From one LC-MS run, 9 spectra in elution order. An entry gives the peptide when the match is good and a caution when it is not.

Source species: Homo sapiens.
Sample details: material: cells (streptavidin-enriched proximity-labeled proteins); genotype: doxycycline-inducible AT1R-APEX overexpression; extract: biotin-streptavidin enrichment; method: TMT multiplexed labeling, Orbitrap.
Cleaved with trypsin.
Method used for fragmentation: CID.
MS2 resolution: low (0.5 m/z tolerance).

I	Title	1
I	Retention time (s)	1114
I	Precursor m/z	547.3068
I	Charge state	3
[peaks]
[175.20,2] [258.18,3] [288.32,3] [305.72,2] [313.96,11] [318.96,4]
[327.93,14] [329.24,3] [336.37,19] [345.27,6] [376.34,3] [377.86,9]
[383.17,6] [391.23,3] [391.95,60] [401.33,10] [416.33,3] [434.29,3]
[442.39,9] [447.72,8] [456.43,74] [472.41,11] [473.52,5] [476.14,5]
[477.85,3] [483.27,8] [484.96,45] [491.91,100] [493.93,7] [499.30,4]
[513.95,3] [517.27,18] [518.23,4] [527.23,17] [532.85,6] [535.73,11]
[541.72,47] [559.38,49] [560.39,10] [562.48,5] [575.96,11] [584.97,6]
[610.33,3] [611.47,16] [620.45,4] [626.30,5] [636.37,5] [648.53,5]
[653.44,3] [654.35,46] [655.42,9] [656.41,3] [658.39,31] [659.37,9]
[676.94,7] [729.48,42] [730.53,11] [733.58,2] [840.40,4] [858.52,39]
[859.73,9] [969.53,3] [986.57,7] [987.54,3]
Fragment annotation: y1+ (175.20) | y2+ (288.32) | y3+ (401.33) | y4+ (472.41) | y5+ (559.38) | y6+ (658.39) | y7+ (729.48) | y8+ (858.52) | y9+ (986.57) | y9++ (493.93) | y10++ (562.48) | y12++ (648.53) | b1+ (345.27) | b2+ (416.33) | b3+ (517.27) | b4+ (654.35) | b4++ (327.93) | b5++ (391.95) | b6++ (456.43) | b7++ (491.91) | b9++ (584.97) | b10++ (620.45) | b11++ (676.94) | b12++ (733.58) | y9-NH3+ (969.53) | y9-H2O++ (484.96) | b3-H2O+ (499.30) | b4-H2O+ (636.37) | b9-H2O++ (575.96) | b10-H2O++ (611.47) | b6-NH3++ or b6-H2O++ (447.72) | y4+ 13C (473.52) | b3+ 13C (518.23) | y5+ 13C (560.39) | b4+ 13C (655.42) | y6+ 13C (659.37) | y7+ 13C (730.53) | y9+ 13C (987.54)
Best hit: [TMT6plex]-DATHQEAVSALLR (99%)
Chemical formula: C67[13C]4H119N20[15N]O23; Order not fixed by the main ion series: none

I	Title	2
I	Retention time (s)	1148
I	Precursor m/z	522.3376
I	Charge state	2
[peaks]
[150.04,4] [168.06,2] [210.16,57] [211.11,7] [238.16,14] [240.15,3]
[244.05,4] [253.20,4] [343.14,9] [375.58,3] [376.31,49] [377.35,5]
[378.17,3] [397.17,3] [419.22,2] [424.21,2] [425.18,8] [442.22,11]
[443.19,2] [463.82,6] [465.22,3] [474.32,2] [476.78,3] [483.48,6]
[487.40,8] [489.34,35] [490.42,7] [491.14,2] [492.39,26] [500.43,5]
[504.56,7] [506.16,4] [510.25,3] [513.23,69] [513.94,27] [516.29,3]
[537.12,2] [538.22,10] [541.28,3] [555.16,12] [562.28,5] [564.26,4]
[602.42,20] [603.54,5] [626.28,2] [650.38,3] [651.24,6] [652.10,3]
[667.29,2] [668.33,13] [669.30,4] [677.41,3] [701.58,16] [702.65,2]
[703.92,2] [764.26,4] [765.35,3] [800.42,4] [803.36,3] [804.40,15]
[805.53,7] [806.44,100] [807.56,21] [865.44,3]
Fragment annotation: y1+ (376.31) | y2+ (489.34) | y3+ (602.42) | y4+ (701.58) | b2+ (244.05) | b3+ (343.14) | b4+ (442.22) | b5+ (555.16) | b6+ (668.33) | b4-H2O+ (424.21) | b4-NH3+ (425.18) | b5-NH3+ (538.22) | b6-H2O+ (650.38) | precursor-H2O++ (513.23) | y1+ 13C (377.35) | b4+ 13C (443.19) | y2+ 13C (490.42) | y3+ 13C (603.54) | b6+ 13C (669.30) | y4+ 13C (702.65)
Best hit: QDVVLIK[TMT6plex] (98%)
Chemical formula: C45[13C]4H87N10[15N]O13; Order not fixed by the main ion series: Q1-D2

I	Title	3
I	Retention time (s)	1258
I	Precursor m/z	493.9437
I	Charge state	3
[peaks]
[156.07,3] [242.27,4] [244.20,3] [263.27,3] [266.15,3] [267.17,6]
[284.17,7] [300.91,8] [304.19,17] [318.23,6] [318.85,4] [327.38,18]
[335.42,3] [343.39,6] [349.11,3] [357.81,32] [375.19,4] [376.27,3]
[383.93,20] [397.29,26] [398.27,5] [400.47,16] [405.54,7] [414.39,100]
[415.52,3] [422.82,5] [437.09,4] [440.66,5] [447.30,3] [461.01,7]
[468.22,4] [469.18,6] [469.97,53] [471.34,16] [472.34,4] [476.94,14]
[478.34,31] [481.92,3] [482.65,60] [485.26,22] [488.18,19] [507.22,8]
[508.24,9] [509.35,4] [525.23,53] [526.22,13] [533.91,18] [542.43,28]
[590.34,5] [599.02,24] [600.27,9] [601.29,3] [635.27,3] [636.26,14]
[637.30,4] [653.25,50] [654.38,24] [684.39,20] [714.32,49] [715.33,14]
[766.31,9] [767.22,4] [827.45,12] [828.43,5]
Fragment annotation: y1+ (156.07) | y2+ (284.17) | y3+ (397.29) | y4+ (525.23) | y5+ (653.25) | y5++ (327.38) | y6+ (766.31) | y6++ (383.93) | y7++ (440.66) | b2+ (471.34) | b3+ (600.27) | b4+ (714.32) | b4++ (357.81) | b5+ (827.45) | b5++ (414.39) | b6++ (478.34) | b7++ (542.43) | b8++ (599.02) | y4-H2O+ (507.22) | y4-NH3+ (508.24) | y5-NH3+ (636.26) | precursor-H2O+++ (488.18) | y3+ 13C (398.27) | b2+ 13C (472.34) | y4-NH3+ 13C (509.35) | y4+ 13C (526.22) | b3+ 13C (601.29) | y5-NH3+ 13C (637.30) | y5+ 13C (654.38) | b4+ 13C (715.33) | y6+ 13C (767.22) | b5+ 13C (828.43)
Best hit: [TMT6plex]-LQENLQQLQH (99%)
Chemical formula: C61[13C]4H107N18[15N]O20; Termini: one end was not made by the enzyme; Order not fixed by the main ion series: L1-Q2

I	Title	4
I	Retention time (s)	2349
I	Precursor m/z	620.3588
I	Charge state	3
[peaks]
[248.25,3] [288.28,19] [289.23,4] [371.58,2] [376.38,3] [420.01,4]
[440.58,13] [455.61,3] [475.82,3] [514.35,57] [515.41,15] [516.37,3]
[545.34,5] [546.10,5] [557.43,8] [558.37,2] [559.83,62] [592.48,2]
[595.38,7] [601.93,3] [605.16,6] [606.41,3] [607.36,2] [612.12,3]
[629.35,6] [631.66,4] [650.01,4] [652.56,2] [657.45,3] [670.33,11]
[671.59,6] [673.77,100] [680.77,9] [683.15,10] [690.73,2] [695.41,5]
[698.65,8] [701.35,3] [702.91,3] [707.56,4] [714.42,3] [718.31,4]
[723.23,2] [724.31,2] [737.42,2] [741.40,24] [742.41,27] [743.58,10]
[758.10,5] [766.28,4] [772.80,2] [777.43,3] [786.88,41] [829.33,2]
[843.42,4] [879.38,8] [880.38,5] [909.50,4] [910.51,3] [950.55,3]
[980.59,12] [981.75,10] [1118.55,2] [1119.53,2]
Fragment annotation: y2+ (288.28) | y4+ (514.35) | y5+ (629.35) | y6+ (742.41) | y7+ (879.38) | y7++ (440.58) | y8+ (950.55) | y8++ (475.82) | y10+ (1118.55) | y11++ (595.38) | b3+ (557.43) | b4+ (670.33) | b5+ (741.40) | b7+ (909.50) | b8+ (980.59) | b11++ (673.77) | b13++ (786.88) | y10++ or b9++ (559.83) | y4+ 13C (515.41) | b3+ 13C (558.37) | y6+ 13C (743.58) | y7+ 13C (880.38) | b8+ 13C (981.75)
Best hit: [TMT6plex]-VVEIAPAAHLDPQ[Deamidated]LR (95%)
Chemical formula: C81[13C]4H140N21[15N]O24; Order not fixed by the main ion series: V1-E3, P6-A7, P12-Q13, L14-R15

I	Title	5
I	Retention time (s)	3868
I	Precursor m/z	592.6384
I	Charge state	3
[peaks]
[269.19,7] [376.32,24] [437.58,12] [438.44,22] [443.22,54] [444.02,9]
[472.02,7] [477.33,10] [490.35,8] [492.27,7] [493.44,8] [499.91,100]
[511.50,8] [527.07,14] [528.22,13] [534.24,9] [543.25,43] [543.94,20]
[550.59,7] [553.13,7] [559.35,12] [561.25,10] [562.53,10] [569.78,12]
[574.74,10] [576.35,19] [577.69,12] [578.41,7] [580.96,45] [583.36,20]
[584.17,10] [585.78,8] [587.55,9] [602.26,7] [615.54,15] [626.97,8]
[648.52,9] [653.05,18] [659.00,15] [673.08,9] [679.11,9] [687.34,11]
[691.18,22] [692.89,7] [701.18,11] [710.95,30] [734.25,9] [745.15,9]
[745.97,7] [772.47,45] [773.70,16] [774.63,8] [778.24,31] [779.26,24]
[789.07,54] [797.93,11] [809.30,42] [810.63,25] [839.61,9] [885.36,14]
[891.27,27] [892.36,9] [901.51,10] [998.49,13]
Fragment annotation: y2+ (269.19) | y6+ (691.18) | y7+ (778.24) | y8+ (891.27) | b4+ (602.26) | b6+ (772.47) | b7+ (885.36) | b7++ (443.22) | b8+ (998.49) | b8++ (499.91) | b9++ (543.25) | b12++ (710.95) | b14++ (797.93) | b9-H2O++ (534.24) | b14-H2O++ (789.07) | y8+ 13C (892.36)
Best hit: [TMT6plex]-LSDGGLLLSYDGSSY (99%)
Chemical formula: C76[13C]4H123N16[15N]O28; Termini: one end was not made by the enzyme; Order not fixed by the main ion series: L1-G4, G5-L6, Y10-G12

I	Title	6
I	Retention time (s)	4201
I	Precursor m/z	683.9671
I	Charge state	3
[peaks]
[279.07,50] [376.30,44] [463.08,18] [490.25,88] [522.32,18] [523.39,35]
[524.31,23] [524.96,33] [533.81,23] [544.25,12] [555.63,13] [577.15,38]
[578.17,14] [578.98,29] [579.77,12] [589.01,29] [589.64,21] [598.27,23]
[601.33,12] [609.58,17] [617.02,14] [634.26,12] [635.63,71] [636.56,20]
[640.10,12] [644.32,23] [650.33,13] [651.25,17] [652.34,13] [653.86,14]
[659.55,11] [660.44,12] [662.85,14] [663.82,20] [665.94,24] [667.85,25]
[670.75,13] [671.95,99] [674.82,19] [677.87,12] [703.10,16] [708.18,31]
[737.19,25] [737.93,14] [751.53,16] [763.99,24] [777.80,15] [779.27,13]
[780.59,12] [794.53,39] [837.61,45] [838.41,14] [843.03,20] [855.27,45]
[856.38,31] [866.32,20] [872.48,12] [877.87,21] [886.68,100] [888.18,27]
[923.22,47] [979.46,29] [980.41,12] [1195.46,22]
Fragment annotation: y2+ (279.07) | y4+ (463.08) | y5+ (577.15) | y6+ (708.18) | y7+ (855.27) | b5+ (866.32) | b6+ (979.46) | b6++ (490.25) | b7++ (533.81) | b8+ (1195.46) | b8++ (598.27) | b9++ (671.95) | b10++ (737.19) | b11++ (794.53) | b12++ (843.03) | b13++ (886.68) | b9-H2O++ (662.85) | precursor-H2O+++ (677.87) | y5+ 13C (578.17) | y7+ 13C (856.38) | b6+ 13C (980.41)
Best hit: [TMT6plex]-EC[Carbamidomethyl]TMDLSEFMNPSPY (99%)
Chemical formula: C85[13C]4H133N18[15N]O30S3; Termini: one end was not made by the enzyme; Order not fixed by the main ion series: E1-D5, P14-Y15

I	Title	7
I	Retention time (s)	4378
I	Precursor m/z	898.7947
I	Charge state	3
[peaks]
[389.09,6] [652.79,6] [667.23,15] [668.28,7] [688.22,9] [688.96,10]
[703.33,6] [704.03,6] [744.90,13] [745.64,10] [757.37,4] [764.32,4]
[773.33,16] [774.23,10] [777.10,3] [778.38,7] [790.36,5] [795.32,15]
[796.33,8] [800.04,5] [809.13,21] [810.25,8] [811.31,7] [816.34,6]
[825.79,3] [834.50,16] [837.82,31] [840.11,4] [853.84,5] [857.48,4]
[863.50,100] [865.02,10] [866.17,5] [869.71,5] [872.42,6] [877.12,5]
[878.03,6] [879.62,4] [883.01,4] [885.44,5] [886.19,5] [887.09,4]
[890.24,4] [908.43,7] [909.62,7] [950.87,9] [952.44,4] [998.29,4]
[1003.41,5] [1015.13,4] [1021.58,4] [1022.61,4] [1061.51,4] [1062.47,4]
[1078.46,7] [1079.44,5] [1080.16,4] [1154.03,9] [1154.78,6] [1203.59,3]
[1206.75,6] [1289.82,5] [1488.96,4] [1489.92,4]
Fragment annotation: y3+ (389.09) | y5+ (667.23) | y6+ (795.32) | y7+ (908.43) | y8+ (1021.58) | y9+ (1078.46) | y11+ (1206.75) | b5+ (790.36) | b11++ (688.22) | b14++ (809.13) | b15++ (837.82) | b17++ (950.87) | b20++ (1154.03) | y6-NH3+ (778.38) | y9-NH3+ (1061.51) | y5+ 13C (668.28) | y6+ 13C (796.33) | y9+ 13C (1079.44)
Best hit: [TMT6plex]-SC[Carbamidomethyl]TVLNVEGDALGAGLLQN[Deamidated]YVDR (75%); [TMT6plex]-SC[Carbamidomethyl]TVLNVEGDALGAGLLQ[Deamidated]NYVDR (10%)

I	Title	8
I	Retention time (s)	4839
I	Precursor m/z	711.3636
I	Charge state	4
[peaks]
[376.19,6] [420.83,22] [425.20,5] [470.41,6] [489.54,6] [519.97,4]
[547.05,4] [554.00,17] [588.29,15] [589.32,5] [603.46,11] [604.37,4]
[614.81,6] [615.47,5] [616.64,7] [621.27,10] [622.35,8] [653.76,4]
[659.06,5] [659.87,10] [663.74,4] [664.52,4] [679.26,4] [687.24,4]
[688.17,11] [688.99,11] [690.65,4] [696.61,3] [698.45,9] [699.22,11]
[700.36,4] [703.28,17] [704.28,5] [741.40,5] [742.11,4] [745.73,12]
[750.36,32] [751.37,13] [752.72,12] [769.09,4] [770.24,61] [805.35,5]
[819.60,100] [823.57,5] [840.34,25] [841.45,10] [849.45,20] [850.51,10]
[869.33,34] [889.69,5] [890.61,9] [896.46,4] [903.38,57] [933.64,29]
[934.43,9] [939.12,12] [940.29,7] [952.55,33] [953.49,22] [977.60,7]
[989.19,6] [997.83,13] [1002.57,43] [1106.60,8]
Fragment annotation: none
Best hit: no reliable match

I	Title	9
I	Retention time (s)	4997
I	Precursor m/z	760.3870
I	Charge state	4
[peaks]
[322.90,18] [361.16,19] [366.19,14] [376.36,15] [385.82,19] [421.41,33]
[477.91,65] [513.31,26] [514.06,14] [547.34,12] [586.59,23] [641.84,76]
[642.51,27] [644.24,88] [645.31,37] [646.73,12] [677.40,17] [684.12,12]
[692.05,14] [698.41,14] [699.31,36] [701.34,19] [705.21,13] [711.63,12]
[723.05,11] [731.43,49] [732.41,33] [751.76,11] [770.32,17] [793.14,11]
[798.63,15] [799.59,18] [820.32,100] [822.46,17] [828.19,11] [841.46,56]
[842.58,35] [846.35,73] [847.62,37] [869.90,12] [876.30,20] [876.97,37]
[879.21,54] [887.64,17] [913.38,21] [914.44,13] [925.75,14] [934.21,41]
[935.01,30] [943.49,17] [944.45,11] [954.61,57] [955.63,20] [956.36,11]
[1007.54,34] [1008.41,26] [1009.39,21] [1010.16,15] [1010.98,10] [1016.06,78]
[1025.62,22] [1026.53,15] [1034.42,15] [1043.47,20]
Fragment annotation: y3+ (361.16) | y5+ (547.34) | y6+ (644.24) | y7+ (731.43) | y7++ (366.19) | y8+ (846.35) | y14++ (822.46) | y15++ (879.21) | y16++ (943.49) | y17++ (1007.54) | b4+ (699.31) | b5+ (770.32) | b6+ (841.46) | b7+ (954.61) | b8+ (1025.62) | b13++ (820.32) | b14++ (876.97) | b15++ (934.21) | y6+ 13C (645.31) | b6+ 13C (842.58) | b7+ 13C (955.63) | b8+ 13C (1026.53)
Best hit: [TMT6plex]-VEQIAAIAQELNELDYYDSPSVN[Deamidated]AR (95%)
Chemical formula: C130[13C]4H209N32[15N]O47; Order not fixed by the main ion series: V1-I4, N12-E13, S21-V22, N23-R25